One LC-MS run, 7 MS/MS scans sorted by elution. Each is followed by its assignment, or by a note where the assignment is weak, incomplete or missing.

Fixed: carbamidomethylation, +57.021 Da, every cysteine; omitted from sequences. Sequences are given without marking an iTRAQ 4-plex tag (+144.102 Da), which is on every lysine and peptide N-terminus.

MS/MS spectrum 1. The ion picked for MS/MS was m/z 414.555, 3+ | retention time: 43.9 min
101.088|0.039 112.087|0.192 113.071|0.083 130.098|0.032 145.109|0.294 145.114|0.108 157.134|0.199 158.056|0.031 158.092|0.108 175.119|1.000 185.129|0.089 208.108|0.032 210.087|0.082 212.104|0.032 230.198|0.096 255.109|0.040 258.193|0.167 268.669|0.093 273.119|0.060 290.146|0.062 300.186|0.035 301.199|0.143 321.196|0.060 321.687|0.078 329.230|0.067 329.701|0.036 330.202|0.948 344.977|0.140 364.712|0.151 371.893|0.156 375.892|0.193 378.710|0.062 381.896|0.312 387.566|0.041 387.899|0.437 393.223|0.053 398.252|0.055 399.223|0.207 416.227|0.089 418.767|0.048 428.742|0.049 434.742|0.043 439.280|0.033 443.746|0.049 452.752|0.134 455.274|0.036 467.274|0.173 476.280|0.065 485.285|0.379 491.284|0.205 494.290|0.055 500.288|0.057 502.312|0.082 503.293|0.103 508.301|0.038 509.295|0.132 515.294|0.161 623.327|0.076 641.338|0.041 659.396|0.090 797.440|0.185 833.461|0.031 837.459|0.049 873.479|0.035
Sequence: LASS(ph)PKDR, very likely, 90%; or LAS(ph)SPKDR, long shot, 10%
The doubt is over which residue is modified.
Fragment matches for the first candidate:
101.088|0.039 [n/a] 112.087|0.192 [Imm-R-NH3] 113.071|0.083 [n/a] 130.098|0.032 [n/a] 145.109|0.294 [tag ion] 145.114|0.108 [n/a] 157.134|0.199 [n/a] 158.056|0.031 [n/a] 158.092|0.108 [y1-NH3] 175.119|1.000 [y1] 185.129|0.089 [n/a] 208.108|0.032 [n/a] 210.087|0.082 [n/a] 212.104|0.032 [n/a] 230.198|0.096 [a1] 255.109|0.040 [n/a] 258.193|0.167 [b1] 268.669|0.093 [n/a] 273.119|0.060 [y2-NH3] 290.146|0.062 [y2] 300.186|0.035 [n/a] 301.199|0.143 [n/a] 321.196|0.060 [y4-H2O++] 321.687|0.078 [y4-NH3++] 329.230|0.067 [b2] 329.701|0.036 [n/a] 330.202|0.948 [y4++] 344.977|0.140 [n/a] 364.712|0.151 [y5-H3PO4++] 371.893|0.156 [n/a] 375.892|0.193 [n/a] 378.710|0.062 [n/a] 381.896|0.312 [prec-H3PO4+++] 387.566|0.041 [n/a] 387.899|0.437 [n/a] 393.223|0.053 [n/a] 398.252|0.055 [b3-H2O] 399.223|0.207 [n/a] 416.227|0.089 [n/a] 418.767|0.048 [n/a] 428.742|0.049 [n/a] 434.742|0.043 [n/a] 439.280|0.033 [n/a] 443.746|0.049 [y7-H3PO4++] 452.752|0.134 [n/a] 455.274|0.036 [n/a] 467.274|0.173 [n/a] 476.280|0.065 [n/a] 485.285|0.379 [b4-H3PO4] 491.284|0.205 [n/a] 494.290|0.055 [n/a] 500.288|0.057 [n/a] 502.312|0.082 [n/a] 503.293|0.103 [n/a] 508.301|0.038 [n/a] 509.295|0.132 [n/a] 515.294|0.161 [n/a] 623.327|0.076 [n/a] 641.338|0.041 [n/a] 659.396|0.090 [y4] 797.440|0.185 [n/a] 833.461|0.031 [n/a] 837.459|0.049 [n/a] 873.479|0.035 [n/a]

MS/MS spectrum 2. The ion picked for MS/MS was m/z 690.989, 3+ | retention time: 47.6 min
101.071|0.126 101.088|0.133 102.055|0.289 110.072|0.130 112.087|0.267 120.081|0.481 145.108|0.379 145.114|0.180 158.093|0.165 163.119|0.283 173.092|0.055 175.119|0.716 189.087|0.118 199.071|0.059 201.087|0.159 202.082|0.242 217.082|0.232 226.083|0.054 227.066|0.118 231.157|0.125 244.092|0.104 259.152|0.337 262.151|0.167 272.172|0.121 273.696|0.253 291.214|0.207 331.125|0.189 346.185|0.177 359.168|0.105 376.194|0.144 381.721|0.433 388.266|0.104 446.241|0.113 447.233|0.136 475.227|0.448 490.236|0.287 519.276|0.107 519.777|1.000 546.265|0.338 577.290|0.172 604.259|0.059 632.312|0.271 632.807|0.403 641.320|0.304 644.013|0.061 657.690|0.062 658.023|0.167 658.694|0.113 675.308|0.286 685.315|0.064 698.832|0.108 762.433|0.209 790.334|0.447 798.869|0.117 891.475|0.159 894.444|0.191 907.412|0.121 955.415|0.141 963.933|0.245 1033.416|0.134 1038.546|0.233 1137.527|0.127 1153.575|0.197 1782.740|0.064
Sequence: NSEAEDQDFEKNNSR, near certain, 99%
Fragment matches:
101.071|0.126 [Imm-Q] 101.088|0.133 [n/a] 102.055|0.289 [Imm-E] 110.072|0.130 [n/a] 112.087|0.267 [Imm-R-NH3] 120.081|0.481 [Imm-F] 145.108|0.379 [tag ion] 145.114|0.180 [n/a] 158.093|0.165 [y1-NH3] 163.119|0.283 [n/a] 173.092|0.055 [internal EA-CO] 175.119|0.716 [y1] 189.087|0.118 [internal SE-CO] 199.071|0.059 [internal SE-H2O] 201.087|0.159 [internal EA] 202.082|0.242 [internal NS] 217.082|0.232 [internal SE] 226.083|0.054 [n/a] 227.066|0.118 [n/a] 231.157|0.125 [a1] 244.092|0.104 [internal DQ] 259.152|0.337 [b1] 262.151|0.167 [y2] 272.172|0.121 [n/a] 273.696|0.253 [n/a] 291.214|0.207 [n/a] 331.125|0.189 [n/a] 346.185|0.177 [b2] 359.168|0.105 [y3-NH3] 376.194|0.144 [y3] 381.721|0.433 [y5++] 388.266|0.104 [n/a] 446.241|0.113 [y6++] 447.233|0.136 [a3] 475.227|0.448 [b3] 490.236|0.287 [y4] 519.276|0.107 [n/a] 519.777|1.000 [y7++] 546.265|0.338 [b4] 577.290|0.172 [y8++] 604.259|0.059 [n/a] 632.312|0.271 [y9-H2O++] 632.807|0.403 [y9-NH3++] 641.320|0.304 [y9++] 644.013|0.061 [n/a] 657.690|0.062 [n/a] 658.023|0.167 [n/a] 658.694|0.113 [n/a] 675.308|0.286 [b5] 685.315|0.064 [prec-NH3+++] 698.832|0.108 [y10++] 762.433|0.209 [y5] 790.334|0.447 [b6] 798.869|0.117 [y12++] 891.475|0.159 [y6] 894.444|0.191 [n/a] 907.412|0.121 [n/a] 955.415|0.141 [n/a] 963.933|0.245 [n/a] 1033.416|0.134 [b8] 1038.546|0.233 [y7] 1137.527|0.127 [n/a] 1153.575|0.197 [y8] 1782.740|0.064 [n/a]

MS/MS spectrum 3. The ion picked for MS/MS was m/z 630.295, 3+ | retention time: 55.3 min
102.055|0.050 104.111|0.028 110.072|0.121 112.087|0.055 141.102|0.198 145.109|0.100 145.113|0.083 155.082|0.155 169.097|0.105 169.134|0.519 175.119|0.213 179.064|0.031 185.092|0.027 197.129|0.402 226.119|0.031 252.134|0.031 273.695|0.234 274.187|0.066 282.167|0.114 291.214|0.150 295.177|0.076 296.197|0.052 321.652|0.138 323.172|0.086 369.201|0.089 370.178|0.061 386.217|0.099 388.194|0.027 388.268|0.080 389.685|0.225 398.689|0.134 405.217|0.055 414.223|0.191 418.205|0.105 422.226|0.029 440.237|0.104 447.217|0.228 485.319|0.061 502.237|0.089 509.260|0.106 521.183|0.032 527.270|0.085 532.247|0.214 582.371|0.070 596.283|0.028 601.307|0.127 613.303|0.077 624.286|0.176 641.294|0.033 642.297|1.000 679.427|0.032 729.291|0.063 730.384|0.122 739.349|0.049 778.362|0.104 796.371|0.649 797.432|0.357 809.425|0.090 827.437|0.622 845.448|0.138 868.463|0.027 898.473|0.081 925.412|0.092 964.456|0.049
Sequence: HSASDPGPAPVVNSSS(ph)R, toss-up, 40%; or HSASDPGPAPVVNS(ph)SSR, long shot, 35%; or HSASDPGPAPVVNSS(ph)SR, long shot, 25%
The doubt is over which residue is modified.
Fragment matches for the first candidate:
102.055|0.050 [n/a] 104.111|0.028 [n/a] 110.072|0.121 [Imm-H] 112.087|0.055 [Imm-R-NH3] 141.102|0.198 [internal PA-CO] 145.109|0.100 [tag ion] 145.113|0.083 [n/a] 155.082|0.155 [internal PG] 169.097|0.105 [internal PA] 169.134|0.519 [internal PV-CO] 175.119|0.213 [y1] 179.064|0.031 [n/a] 185.092|0.027 [n/a] 197.129|0.402 [internal PV] 226.119|0.031 [internal GPA] 252.134|0.031 [internal PGP] 273.695|0.234 [n/a] 274.187|0.066 [n/a] 282.167|0.114 [b1] 291.214|0.150 [n/a] 295.177|0.076 [n/a] 296.197|0.052 [internal PVV] 321.652|0.138 [b5++] 323.172|0.086 [internal PGPA] 369.201|0.089 [b2] 370.178|0.061 [b6++] 386.217|0.099 [n/a] 388.194|0.027 [n/a] 388.268|0.080 [n/a] 389.685|0.225 [b7-H2O++] 398.689|0.134 [b7++] 405.217|0.055 [n/a] 414.223|0.191 [y8-H3PO4++] 418.205|0.105 [y4-H3PO4] 422.226|0.029 [b3-H2O] 440.237|0.104 [b3] 447.217|0.228 [b8++] 485.319|0.061 [n/a] 502.237|0.089 [n/a] 509.260|0.106 [b4-H2O] 521.183|0.032 [n/a] 527.270|0.085 [b4] 532.247|0.214 [y5-H3PO4] 582.371|0.070 [n/a] 596.283|0.028 [n/a] 601.307|0.127 [n/a] 613.303|0.077 [n/a] 624.286|0.176 [n/a] 641.294|0.033 [n/a] 642.297|1.000 [b5] 679.427|0.032 [n/a] 729.291|0.063 [y6] 730.384|0.122 [y7-H3PO4] 739.349|0.049 [b6] 778.362|0.104 [b7-H2O] 796.371|0.649 [b7] 797.432|0.357 [n/a] 809.425|0.090 [n/a] 827.437|0.622 [y8-H3PO4] 845.448|0.138 [n/a] 868.463|0.027 [n/a] 898.473|0.081 [y9-H3PO4] 925.412|0.092 [y8] 964.456|0.049 [b9]

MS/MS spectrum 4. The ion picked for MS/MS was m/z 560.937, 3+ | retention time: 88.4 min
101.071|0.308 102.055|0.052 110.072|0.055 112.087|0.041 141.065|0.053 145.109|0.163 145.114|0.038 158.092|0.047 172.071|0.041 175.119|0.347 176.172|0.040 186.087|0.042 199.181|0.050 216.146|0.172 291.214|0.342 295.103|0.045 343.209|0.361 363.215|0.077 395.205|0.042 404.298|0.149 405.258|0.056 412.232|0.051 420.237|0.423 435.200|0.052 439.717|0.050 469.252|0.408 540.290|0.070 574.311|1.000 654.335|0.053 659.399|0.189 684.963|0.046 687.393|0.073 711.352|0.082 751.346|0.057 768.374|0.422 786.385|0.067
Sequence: AFGPGLQGGNAGS(ph)PAR, near certain, 99%
Fragment matches:
101.071|0.308 [Imm-Q] 102.055|0.052 [n/a] 110.072|0.055 [n/a] 112.087|0.041 [Imm-R-NH3] 141.065|0.053 [n/a] 145.109|0.163 [tag ion] 145.114|0.038 [n/a] 158.092|0.047 [y1-NH3] 172.071|0.041 [internal GN] 175.119|0.347 [y1] 176.172|0.040 [n/a] 186.087|0.042 [internal QG] 199.181|0.050 [n/a] 216.146|0.172 [b1] 291.214|0.342 [n/a] 295.103|0.045 [n/a] 343.209|0.361 [y3] 363.215|0.077 [b2] 395.205|0.042 [n/a] 404.298|0.149 [n/a] 405.258|0.056 [n/a] 412.232|0.051 [y4-H3PO4] 420.237|0.423 [b3] 435.200|0.052 [n/a] 439.717|0.050 [n/a] 469.252|0.408 [y5-H3PO4] 540.290|0.070 [y6-H3PO4] 574.311|1.000 [b5] 654.335|0.053 [y7-H3PO4] 659.399|0.189 [a6] 684.963|0.046 [n/a] 687.393|0.073 [b6] 711.352|0.082 [y8-H3PO4] 751.346|0.057 [n/a] 768.374|0.422 [y9-H3PO4] 786.385|0.067 [n/a]

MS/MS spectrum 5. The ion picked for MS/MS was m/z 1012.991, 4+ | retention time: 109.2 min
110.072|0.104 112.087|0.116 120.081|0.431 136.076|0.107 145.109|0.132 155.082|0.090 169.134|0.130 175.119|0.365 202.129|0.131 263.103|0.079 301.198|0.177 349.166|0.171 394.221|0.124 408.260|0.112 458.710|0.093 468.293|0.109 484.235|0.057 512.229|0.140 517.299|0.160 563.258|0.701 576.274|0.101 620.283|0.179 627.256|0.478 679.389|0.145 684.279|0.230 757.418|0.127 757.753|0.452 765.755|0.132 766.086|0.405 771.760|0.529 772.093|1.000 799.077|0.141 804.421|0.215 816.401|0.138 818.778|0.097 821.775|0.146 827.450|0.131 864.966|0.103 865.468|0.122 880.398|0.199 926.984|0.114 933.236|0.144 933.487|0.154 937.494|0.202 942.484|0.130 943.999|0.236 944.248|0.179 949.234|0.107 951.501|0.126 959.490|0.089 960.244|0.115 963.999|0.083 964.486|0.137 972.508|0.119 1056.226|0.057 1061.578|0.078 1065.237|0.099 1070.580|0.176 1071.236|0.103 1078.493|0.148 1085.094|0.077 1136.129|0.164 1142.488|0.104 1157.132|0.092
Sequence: GM(ox)YDGPVFDLTTT(ph)PKGGTPAGSTRGS(ph)PTRPNPPVR, toss-up, 40%; or GM(ox)YDGPVFDLT(ph)TTPKGGTPAGSTRGS(ph)PTRPNPPVR, long shot, 10%; or GM(ox)YDGPVFDLTTT(ph)PKGGTPAGS(ph)TRGSPTRPNPPVR, long shot, 10%; or GM(ox)YDGPVFDLTT(ph)TPKGGTPAGSTRGS(ph)PTRPNPPVR, long shot, 10%
The doubt is over which residue is modified.
Fragment matches for the first candidate:
110.072|0.104 [n/a] 112.087|0.116 [Imm-R-NH3] 120.081|0.431 [Imm-F] 136.076|0.107 [Imm-Y] 145.109|0.132 [tag ion] 155.082|0.090 [n/a] 169.134|0.130 [n/a] 175.119|0.365 [y1] 202.129|0.131 [b1] 263.103|0.079 [n/a] 301.198|0.177 [n/a] 349.166|0.171 [b2] 394.221|0.124 [n/a] 408.260|0.112 [n/a] 458.710|0.093 [n/a] 468.293|0.109 [y4] 484.235|0.057 [a3] 512.229|0.140 [b3] 517.299|0.160 [y9++] 563.258|0.701 [b4-CH4SO] 576.274|0.101 [n/a] 620.283|0.179 [b5-CH4SO] 627.256|0.478 [b4] 679.389|0.145 [y6] 684.279|0.230 [b5] 757.418|0.127 [n/a] 757.753|0.452 [n/a] 765.755|0.132 [n/a] 766.086|0.405 [n/a] 771.760|0.529 [n/a] 772.093|1.000 [n/a] 799.077|0.141 [n/a] 804.421|0.215 [y22+++] 816.401|0.138 [b7-CH4SO] 818.778|0.097 [n/a] 821.775|0.146 [n/a] 827.450|0.131 [n/a] 864.966|0.103 [y17-H3PO4++] 865.468|0.122 [y17-H3PO4++ iso1] 880.398|0.199 [b7] 926.984|0.114 [n/a] 933.236|0.144 [n/a] 933.487|0.154 [n/a] 937.494|0.202 [n/a] 942.484|0.130 [n/a] 943.999|0.236 [y19-H3PO4++] 944.248|0.179 [n/a] 949.234|0.107 [n/a] 951.501|0.126 [n/a] 959.490|0.089 [n/a] 960.244|0.115 [n/a] 963.999|0.083 [n/a] 964.486|0.137 [y18++] 972.508|0.119 [y20-H3PO4++] 1056.226|0.057 [n/a] 1061.578|0.078 [n/a] 1065.237|0.099 [n/a] 1070.580|0.176 [n/a] 1071.236|0.103 [n/a] 1078.493|0.148 [b9-CH4SO] 1085.094|0.077 [n/a] 1136.129|0.164 [n/a] 1142.488|0.104 [b9] 1157.132|0.092 [y22-H3PO4++]

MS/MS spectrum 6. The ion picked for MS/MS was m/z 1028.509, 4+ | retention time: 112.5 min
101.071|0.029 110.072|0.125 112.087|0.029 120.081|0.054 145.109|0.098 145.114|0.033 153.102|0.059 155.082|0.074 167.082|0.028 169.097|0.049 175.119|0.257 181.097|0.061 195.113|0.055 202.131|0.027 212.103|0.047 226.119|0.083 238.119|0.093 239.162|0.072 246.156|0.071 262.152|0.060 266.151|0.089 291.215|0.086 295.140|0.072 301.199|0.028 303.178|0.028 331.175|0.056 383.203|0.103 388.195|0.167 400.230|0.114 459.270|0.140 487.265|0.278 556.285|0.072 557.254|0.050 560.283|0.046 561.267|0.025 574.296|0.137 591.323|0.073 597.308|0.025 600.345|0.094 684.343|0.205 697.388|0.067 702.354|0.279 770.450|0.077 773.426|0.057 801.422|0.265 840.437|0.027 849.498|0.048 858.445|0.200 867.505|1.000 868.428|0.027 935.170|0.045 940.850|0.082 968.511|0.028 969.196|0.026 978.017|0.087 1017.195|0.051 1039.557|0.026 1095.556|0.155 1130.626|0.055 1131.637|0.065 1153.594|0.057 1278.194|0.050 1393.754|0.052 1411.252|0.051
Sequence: GEGVSQVGPGT(ph)PPAPES(ph)PRKPISGVQGNDPGISLPQR, very likely, 85%; or GEGVSQVGPGT(ph)PPAPESPRKPIS(ph)GVQGNDPGISLPQR, long shot, 10%
The doubt is over which residue is modified.
Fragment matches for the first candidate:
101.071|0.029 [Imm-Q] 110.072|0.125 [n/a] 112.087|0.029 [Imm-R-NH3] 120.081|0.054 [n/a] 145.109|0.098 [tag ion] 145.114|0.033 [n/a] 153.102|0.059 [n/a] 155.082|0.074 [internal GP] 167.082|0.028 [n/a] 169.097|0.049 [internal PA] 175.119|0.257 [y1] 181.097|0.061 [n/a] 195.113|0.055 [internal PP] 202.131|0.027 [b1] 212.103|0.047 [internal GPG] 226.119|0.083 [internal PQ] 238.119|0.093 [n/a] 239.162|0.072 [n/a] 246.156|0.071 [n/a] 262.152|0.060 [n/a] 266.151|0.089 [internal PPA] 291.215|0.086 [n/a] 295.140|0.072 [n/a] 301.199|0.028 [n/a] 303.178|0.028 [y2] 331.175|0.056 [b2] 383.203|0.103 [y3-NH3] 388.195|0.167 [b3] 400.230|0.114 [y3] 459.270|0.140 [a4] 487.265|0.278 [b4] 556.285|0.072 [b5-H2O] 557.254|0.050 [n/a] 560.283|0.046 [n/a] 561.267|0.025 [n/a] 574.296|0.137 [b5] 591.323|0.073 [n/a] 597.308|0.025 [n/a] 600.345|0.094 [y5] 684.343|0.205 [b6-H2O] 697.388|0.067 [n/a] 702.354|0.279 [b6] 770.450|0.077 [y7] 773.426|0.057 [a7] 801.422|0.265 [b7] 840.437|0.027 [b8-H2O] 849.498|0.048 [y8-H2O] 858.445|0.200 [b8] 867.505|1.000 [y8] 868.428|0.027 [n/a] 935.170|0.045 [n/a] 940.850|0.082 [n/a] 968.511|0.028 [n/a] 969.196|0.026 [n/a] 978.017|0.087 [n/a] 1017.195|0.051 [n/a] 1039.557|0.026 [n/a] 1095.556|0.155 [b11-H3PO4] 1130.626|0.055 [n/a] 1131.637|0.065 [n/a] 1153.594|0.057 [y11] 1278.194|0.050 [y23-H3PO4++] 1393.754|0.052 [n/a] 1411.252|0.051 [n/a]

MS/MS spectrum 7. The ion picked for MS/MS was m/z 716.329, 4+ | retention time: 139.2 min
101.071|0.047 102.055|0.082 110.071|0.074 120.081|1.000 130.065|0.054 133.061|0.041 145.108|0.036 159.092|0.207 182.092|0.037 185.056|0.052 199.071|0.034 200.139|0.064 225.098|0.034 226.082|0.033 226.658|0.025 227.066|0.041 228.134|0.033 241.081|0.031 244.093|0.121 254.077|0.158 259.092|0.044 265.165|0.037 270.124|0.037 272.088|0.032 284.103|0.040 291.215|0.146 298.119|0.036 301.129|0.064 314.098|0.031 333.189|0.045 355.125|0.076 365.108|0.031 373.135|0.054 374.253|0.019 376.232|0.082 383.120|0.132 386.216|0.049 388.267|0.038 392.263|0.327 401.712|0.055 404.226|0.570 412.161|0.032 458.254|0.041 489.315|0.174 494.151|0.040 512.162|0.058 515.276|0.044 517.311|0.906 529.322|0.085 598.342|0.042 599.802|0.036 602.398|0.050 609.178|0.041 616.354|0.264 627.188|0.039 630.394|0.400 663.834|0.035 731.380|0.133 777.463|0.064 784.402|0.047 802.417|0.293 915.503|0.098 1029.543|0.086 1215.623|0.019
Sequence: TSALLFSS(ph)DEEDQWNIADSHTK, toss-up, 55%; or TSALLFS(ph)SDEEDQWNIADSHTK, toss-up, 45%
The doubt is over which residue is modified.
Fragment matches for the first candidate:
101.071|0.047 [Imm-Q] 102.055|0.082 [Imm-E] 110.071|0.074 [Imm-H] 120.081|1.000 [Imm-F] 130.065|0.054 [n/a] 133.061|0.041 [n/a] 145.108|0.036 [tag ion] 159.092|0.207 [Imm-W] 182.092|0.037 [n/a] 185.056|0.052 [n/a] 199.071|0.034 [n/a] 200.139|0.064 [internal NI-CO] 225.098|0.034 [internal SH] 226.082|0.033 [n/a] 226.658|0.025 [n/a] 227.066|0.041 [n/a] 228.134|0.033 [internal NI] 241.081|0.031 [internal EE-H2O] 244.093|0.121 [internal DQ] 254.077|0.158 [n/a] 259.092|0.044 [internal EE] 265.165|0.037 [y3++] 270.124|0.037 [n/a] 272.088|0.032 [n/a] 284.103|0.040 [n/a] 291.215|0.146 [y1] 298.119|0.036 [n/a] 301.129|0.064 [internal WN] 314.098|0.031 [n/a] 333.189|0.045 [b2] 355.125|0.076 [internal EDQ-H2O] 365.108|0.031 [n/a] 373.135|0.054 [internal EDQ] 374.253|0.019 [y2-H2O] 376.232|0.082 [a3] 383.120|0.132 [n/a] 386.216|0.049 [b3-H2O] 388.267|0.038 [n/a] 392.263|0.327 [y2] 401.712|0.055 [y6++] 404.226|0.570 [b3] 412.161|0.032 [n/a] 458.254|0.041 [y7++] 489.315|0.174 [a4] 494.151|0.040 [n/a] 512.162|0.058 [n/a] 515.276|0.044 [y8++] 517.311|0.906 [b4] 529.322|0.085 [y3] 598.342|0.042 [y4-H2O] 599.802|0.036 [y9-NH3++] 602.398|0.050 [a5] 609.178|0.041 [n/a] 616.354|0.264 [y4] 627.188|0.039 [n/a] 630.394|0.400 [b5] 663.834|0.035 [y10-NH3++] 731.380|0.133 [y5] 777.463|0.064 [b6] 784.402|0.047 [y6-H2O] 802.417|0.293 [y6] 915.503|0.098 [y7] 1029.543|0.086 [y8] 1215.623|0.019 [y9]

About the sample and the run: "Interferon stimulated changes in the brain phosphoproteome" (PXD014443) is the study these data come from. The sample analysed here came from Mus musculus. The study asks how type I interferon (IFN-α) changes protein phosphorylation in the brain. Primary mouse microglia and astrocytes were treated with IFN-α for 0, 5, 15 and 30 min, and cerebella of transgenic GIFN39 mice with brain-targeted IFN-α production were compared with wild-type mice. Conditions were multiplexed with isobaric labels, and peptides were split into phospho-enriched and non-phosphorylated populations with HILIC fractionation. Sample details: material: primary astrocytes; extract: singly phosphorylated peptides; fraction: 2. The enzyme used for digestion was trypsin. Spectra from Q Exactive.